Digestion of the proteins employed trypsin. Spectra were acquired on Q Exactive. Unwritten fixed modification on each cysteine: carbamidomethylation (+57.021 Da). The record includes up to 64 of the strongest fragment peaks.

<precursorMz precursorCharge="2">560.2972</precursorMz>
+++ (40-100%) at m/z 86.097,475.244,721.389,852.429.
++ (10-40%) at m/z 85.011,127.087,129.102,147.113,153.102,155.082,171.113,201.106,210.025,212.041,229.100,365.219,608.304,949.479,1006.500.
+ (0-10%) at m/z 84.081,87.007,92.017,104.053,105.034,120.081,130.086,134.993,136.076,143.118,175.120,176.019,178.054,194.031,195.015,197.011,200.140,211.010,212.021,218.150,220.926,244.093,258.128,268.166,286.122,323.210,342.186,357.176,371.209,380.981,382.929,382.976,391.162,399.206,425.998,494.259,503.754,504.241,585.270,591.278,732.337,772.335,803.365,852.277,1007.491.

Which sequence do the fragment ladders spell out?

The neutral mass is 1118.580 Da for the 2+ precursor at m/z 560.2972.

The y series goes from the C-terminus, and its starting value is water plus a proton (19.018):
y1 147.113: +128.095 = K
y2 218.150: +71.037 = A
y3 365.219: +147.069 = F
y4 494.259: +129.040 = E
y5 608.304: +114.045 = N
y6 721.389: +113.085 = L/I
y7 852.429: +131.040 = M
y8 949.479: +97.050 = P
y9 1006.500: +57.021 = G
Last y -> MH+ (whole peptide): 113.09 = L/I

b ladder (N-terminus first), start = proton (1.007):
b2 171.113: +170.106 = a gap that fits A + V, or G + L/I (order open)
b3 268.166: +97.053 = P
b4 399.206: +131.040 = M

Match: IGPMLNEFAK, calculated mass 1118.579 Da. Caveat: nothing in these steps tells L from I.

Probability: 99%
Labelled peaks: y1 at 147.11, y2 at 218.15, y3 at 365.22, y4 at 494.26, y5 at 608.30, y6 at 721.39, y7 at 852.43, y8 at 949.48, y8++ at 475.24, y9 at 1006.50, y9++ at 503.75, b2 at 171.11, b3 at 268.17, b4 at 399.21, y1-H2O at 129.10, y1-NH3 at 130.09, y2-H2O at 200.14, y5-NH3 at 591.28, b2-H2O at 153.10, a2 at 143.12, a4 at 371.21, internal GP-CO at 127.09, internal GP at 155.08, internal PM-CO at 201.11, internal PM at 229.10, internal NE at 244.09, internal GPM at 286.12, internal PML at 342.19, internal LNE at 357.18, internal NEF at 391.16, internal PMLNE at 585.27, internal PMLNEF at 732.34, Imm-K-NH3 at 84.08, Imm-L/I at 86.10, Imm-M at 104.05, Imm-F at 120.08